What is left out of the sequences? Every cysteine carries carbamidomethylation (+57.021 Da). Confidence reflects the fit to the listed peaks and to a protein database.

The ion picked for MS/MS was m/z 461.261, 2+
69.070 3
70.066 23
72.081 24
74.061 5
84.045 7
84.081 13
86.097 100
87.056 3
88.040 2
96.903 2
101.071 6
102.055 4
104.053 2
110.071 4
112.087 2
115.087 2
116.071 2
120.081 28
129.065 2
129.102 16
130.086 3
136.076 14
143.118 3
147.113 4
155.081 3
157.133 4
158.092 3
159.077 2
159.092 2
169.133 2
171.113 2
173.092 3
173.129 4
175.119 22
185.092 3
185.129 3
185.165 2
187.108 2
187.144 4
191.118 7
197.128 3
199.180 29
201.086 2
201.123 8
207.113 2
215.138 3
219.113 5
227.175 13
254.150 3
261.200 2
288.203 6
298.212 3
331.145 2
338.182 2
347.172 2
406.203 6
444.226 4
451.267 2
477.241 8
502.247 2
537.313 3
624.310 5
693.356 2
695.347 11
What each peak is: 175.12: y1, 406.20: y4, 477.24: y5, 624.31: y6, 695.35: y7, 227.18: b2, 298.21: b3, 158.09: y1-NH3, 199.18: a2, 101.07: internal AG-CO, 129.07: internal AG, 157.13: internal LA-CO, 185.13: internal LA, 191.12: internal AF-CO, 219.11: internal AF, 347.17: internal AFAG, 86.10: immonium L/I, 112.09: immonium R-NH3, 120.08: immonium F
Interpretation: ILAFAGSSR
Confidence: secure
Could also be: none close
Modifications: none
Matched intensity: 55%
Neutral mass: 920.507 Da
Order not shown by the fragments: G6-S8

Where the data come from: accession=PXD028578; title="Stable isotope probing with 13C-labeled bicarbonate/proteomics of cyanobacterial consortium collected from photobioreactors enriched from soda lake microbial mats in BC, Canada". Sample details: organism: cyanobacterial consortium (Candidatus Phormidium alkaliphilum with heterotrophic bacteria); material: cell pellet; treatment: 13C-bicarbonate (2% 13C); setting: stirred photobioreactor, 16:8 h light:dark. The peptides result from digestion with trypsin. Acquisition details: instrument Q Exactive, fragmentation HCD.